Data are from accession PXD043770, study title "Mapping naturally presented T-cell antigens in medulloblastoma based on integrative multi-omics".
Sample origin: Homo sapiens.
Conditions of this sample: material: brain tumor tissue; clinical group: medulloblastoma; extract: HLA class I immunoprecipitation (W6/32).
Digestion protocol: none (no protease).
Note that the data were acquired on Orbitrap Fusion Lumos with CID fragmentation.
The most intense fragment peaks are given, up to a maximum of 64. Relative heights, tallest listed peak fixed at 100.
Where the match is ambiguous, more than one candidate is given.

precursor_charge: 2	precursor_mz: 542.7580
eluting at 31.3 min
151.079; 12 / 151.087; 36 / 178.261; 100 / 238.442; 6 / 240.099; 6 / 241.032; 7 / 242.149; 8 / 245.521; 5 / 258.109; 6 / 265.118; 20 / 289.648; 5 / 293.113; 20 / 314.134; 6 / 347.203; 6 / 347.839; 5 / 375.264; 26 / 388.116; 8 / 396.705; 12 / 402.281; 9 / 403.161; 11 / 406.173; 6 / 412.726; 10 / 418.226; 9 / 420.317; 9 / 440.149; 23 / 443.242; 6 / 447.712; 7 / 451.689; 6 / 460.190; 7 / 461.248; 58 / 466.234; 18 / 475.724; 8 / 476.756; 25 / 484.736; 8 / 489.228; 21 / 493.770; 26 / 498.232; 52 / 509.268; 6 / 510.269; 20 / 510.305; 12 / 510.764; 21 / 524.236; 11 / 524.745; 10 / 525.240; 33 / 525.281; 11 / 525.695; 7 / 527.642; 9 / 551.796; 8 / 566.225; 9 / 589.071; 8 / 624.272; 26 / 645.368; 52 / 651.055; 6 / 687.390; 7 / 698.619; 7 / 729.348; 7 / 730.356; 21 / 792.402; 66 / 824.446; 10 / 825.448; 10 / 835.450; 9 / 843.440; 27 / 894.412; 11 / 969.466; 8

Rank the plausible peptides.
- YEM(+15.99)LANRTA (confident, 99%)

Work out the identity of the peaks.
347.203: y3, 461.248: y4, 645.368: y6, 792.402: y7, 396.705: y7(2+), 293.113: b2, 440.149: b3, 624.272: b5, 894.412: b7, 447.712: b7(2+), 498.232: b8(2+), 489.228: b8-H2O(2+), 265.118: a2

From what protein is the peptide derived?
Protein transport protein Sec23B (SEC23B, Q15437), residues 333 to 341.

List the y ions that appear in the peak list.
y3, y4, y6 and y7.